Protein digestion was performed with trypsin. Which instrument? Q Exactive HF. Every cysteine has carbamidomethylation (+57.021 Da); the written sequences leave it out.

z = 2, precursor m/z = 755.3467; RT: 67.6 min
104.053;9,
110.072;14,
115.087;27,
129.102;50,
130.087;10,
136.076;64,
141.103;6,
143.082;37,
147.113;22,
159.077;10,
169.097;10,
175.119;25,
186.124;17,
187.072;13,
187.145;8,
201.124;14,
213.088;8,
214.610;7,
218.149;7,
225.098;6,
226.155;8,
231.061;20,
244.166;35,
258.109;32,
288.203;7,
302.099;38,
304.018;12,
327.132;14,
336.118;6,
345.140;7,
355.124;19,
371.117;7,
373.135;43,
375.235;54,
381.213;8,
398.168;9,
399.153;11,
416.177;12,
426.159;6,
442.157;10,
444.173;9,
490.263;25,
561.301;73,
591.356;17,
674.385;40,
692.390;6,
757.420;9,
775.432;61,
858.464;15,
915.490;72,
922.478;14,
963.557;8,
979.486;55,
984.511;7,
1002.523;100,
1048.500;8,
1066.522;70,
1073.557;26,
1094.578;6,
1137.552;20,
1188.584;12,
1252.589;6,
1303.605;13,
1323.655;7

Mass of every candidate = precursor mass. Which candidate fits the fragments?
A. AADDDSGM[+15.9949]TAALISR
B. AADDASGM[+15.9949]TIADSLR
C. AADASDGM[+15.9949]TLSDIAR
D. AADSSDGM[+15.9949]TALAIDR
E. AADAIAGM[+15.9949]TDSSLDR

Choice B, AADDASGM[+15.9949]TIADSLR. Matched b and y ions by option: 7 for A, 15 for B, 10 for C, 5 for D and 5 for E.

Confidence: 99%
Fragment matches:
175.119 y1
288.203 y2
375.235 y3
490.263 y4
561.301 y5
674.385 y6
775.432 y7
979.486 y9
1066.522 y10
1137.552 y11
1252.589 y12
143.082 b2
258.109 b3
373.135 b4
444.173 b5
757.420 y7-H2O
858.464 y8-CH4SO
915.490 y9-CH4SO
1002.523 y10-CH4SO
1048.500 y10-H2O
1073.557 y11-CH4SO
1188.584 y12-CH4SO
355.124 b4-H2O
426.159 b5-H2O
115.087 a2
345.140 a4
416.177 a5
159.077 int(AS)
187.072 int(AD)
201.124 int(SL)
231.061 int(DD)
302.099 int(ADD)
104.053 imm. M